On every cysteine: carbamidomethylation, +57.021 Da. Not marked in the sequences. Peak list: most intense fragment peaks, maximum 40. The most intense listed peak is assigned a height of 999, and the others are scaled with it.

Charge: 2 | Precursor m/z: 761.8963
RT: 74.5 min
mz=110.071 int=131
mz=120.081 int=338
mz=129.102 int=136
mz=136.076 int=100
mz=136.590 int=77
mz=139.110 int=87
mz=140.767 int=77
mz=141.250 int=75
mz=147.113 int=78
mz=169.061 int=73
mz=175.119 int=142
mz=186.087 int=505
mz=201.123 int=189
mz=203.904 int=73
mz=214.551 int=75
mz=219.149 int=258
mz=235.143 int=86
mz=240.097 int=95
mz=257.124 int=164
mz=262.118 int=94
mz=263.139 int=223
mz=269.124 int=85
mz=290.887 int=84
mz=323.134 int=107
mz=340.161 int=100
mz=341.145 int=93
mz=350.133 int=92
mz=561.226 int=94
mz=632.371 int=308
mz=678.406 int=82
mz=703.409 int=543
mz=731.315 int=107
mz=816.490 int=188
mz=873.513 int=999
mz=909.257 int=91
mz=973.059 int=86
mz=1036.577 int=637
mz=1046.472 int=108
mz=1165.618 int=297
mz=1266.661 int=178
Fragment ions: 136.076 imm Y, 169.061 b(2)-NH3, 175.119 y(1), 186.087 b(2), 240.097 b(3)-NH3, 257.124 b(3), 340.161 b(4)-H2O, 341.145 b(4)-NH3, 350.133 internal EYG, 632.371 y(6), 703.409 y(7), 816.490 y(8), 873.513 y(9), 1036.577 y(10), 1165.618 y(11), 1266.661 y(12)
Likeliest peptide: ANATEYGLASGVITR - firm, 99%
PTMs: none
Molecular formula: C65H107N19O23
Calculated mass: 1521.7787 Da
Precursor mass error: -0.4 ppm
Intensity explained: 61%
Bonds covered: 9 of 14
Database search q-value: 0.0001
Protein match: Aldehyde dehydrogenase 1 family member L1 (ALDH1L1, A0A671UEE5)
Location: 875-889
Stretches of unproven order: A1-N2, S10-T14

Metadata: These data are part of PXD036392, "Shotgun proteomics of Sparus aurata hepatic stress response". The sample was sourced from Sparus aurata. Sample conditions: material: liver; trial: overcrowding; time: 54 days. Protein cleavage by trypsin. Which instrument? Q Exactive.